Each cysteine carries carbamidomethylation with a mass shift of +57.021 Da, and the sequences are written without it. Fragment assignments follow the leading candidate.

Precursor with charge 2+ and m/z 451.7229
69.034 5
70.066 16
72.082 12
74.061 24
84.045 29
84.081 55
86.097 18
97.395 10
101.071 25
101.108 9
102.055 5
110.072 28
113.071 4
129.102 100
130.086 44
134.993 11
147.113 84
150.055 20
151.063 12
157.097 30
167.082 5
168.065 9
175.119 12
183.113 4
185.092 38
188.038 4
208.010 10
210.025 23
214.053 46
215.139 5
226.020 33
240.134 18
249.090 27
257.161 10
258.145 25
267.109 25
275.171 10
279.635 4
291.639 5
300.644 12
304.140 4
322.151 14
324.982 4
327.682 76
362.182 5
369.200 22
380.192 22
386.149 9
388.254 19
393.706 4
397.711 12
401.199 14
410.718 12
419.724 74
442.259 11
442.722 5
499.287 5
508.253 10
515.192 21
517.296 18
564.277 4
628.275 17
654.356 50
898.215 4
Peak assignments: y1 +K 147.113, y2 +Q 275.171, y3 +I 388.254, y4 +E 517.296, y5 +H 654.356, y5(2+) 327.682, y6(2+) +M[Oxidation] 401.199, b2 +TM[Oxidation] 249.090, b3 +H 386.149, b4 +E 515.192, b5 +I 628.275, y1-18 129.102, y1-17 130.086, y2-18 257.161, y2-17 258.145, y4-18 499.287, y6-64(2+) 369.200, b2-64 185.092, b3-64 322.151, b5-64 564.277, a1 74.061, p-64(2+) 419.724, p-18(2+) 442.722, int HEI-18 362.182, int HEI 380.192, int HEIQ 508.253, immonium E-18 84.045, immonium K-17 84.081, immonium L/I 86.097, immonium Q 101.071, immonium K 101.108, immonium E 102.055, immonium H 110.072
Interpretation: TM[Oxidation]HEIQK
Posterior probability: 99%
Formula: C37H63N11O13S
Mass error: -1.7 ppm
Explained intensity: 70%
Cleavages seen: 6 of 6
Protein match: L-lactate dehydrogenase (PLOB_00032864, A0ABN8NYQ7)
Organism: Porites lobata
Precursor neutral mass: 901.431 Da

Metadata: The sample was taken from Porites lobata. Cleaved with trypsin. MS instrument: Q Exactive | fragmentation: HCD.